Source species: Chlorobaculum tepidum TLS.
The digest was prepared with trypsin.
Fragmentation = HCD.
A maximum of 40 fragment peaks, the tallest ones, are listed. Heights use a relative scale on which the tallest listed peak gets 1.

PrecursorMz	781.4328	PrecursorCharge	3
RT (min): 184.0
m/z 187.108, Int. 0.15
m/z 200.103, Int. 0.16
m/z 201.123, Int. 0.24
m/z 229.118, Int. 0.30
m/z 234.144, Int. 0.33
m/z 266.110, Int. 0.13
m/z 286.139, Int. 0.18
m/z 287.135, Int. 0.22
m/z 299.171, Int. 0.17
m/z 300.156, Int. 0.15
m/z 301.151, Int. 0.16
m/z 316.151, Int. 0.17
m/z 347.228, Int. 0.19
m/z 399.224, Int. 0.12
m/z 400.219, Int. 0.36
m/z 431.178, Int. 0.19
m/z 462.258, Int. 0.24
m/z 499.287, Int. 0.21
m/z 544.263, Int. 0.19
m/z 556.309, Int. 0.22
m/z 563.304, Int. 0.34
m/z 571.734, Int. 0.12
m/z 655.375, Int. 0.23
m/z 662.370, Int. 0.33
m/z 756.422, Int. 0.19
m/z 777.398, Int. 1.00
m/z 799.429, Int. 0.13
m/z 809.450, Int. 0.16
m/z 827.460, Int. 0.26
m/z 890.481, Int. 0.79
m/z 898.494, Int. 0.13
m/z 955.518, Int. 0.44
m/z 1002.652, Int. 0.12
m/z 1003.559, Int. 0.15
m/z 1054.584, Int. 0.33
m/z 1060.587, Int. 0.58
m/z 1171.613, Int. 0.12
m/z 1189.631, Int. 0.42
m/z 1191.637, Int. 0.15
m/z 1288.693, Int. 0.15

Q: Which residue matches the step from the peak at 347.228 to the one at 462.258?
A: Here the gap is 115.030, a match for aspartate (D) with its residue mass of 115.027.

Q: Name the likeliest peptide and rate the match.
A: GVTGQIVTAQVVEGLIDVTDISK
Match confidence: almost certain

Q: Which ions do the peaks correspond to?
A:
200.103  internal AQ
201.123  internal VT
229.118  internal VE
234.144  y_2
286.139  internal VEG
287.135  internal TGQ
299.171  internal GQI
300.156  internal EGL
301.151  internal TAQ
316.151  internal DVT
347.228  y_3
399.224  internal VEGL
400.219  internal TGQI
431.178  internal DVTD
462.258  y_4
556.309  b_6
563.304  y_5
655.375  b_7
662.370  y_6
756.422  b_8
777.398  y_7
809.450  b_9-H2O
827.460  b_9
890.481  y_8
955.518  b_10
1003.559  y_9
1054.584  b_11
1060.587  y_10
1171.613  y_11-H2O
1189.631  y_11
1288.693  y_12

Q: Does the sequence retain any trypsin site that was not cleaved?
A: No missed cleavages.

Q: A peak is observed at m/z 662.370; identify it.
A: The annotation at m/z 662.370 is y_6, which stands for the last 6 residues (VTDISK), charge 1+.

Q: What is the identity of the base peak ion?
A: mz=777.398; ion=y_7; description=the last 7 residues (DVTDISK), charge 1+